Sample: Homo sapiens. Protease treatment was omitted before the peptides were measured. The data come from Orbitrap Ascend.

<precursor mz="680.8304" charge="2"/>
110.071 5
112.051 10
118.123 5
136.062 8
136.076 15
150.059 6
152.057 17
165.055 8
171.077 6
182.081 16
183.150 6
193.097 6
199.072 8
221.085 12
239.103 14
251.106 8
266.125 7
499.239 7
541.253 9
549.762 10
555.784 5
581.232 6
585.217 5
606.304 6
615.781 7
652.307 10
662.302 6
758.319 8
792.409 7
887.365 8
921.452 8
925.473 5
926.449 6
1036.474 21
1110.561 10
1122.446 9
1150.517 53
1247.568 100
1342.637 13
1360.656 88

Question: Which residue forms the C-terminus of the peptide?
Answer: Methionine, M.

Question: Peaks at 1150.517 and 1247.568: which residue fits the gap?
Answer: The spacing of 97.051 matches proline (P), whose residue mass is 97.053.

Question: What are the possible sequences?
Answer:
* LPNDETRVNATM, probability 0.99

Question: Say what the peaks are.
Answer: 150.059 y1; 183.150 a2; 251.106 y2; 555.784 b10^2; 606.304 b11^2; 615.781 y11-17^2; 792.409 y7; 921.452 y8; 925.473 b8; 1036.474 y9; 1110.561 b10; 1150.517 y10; 1247.568 y11; 1360.656 precursor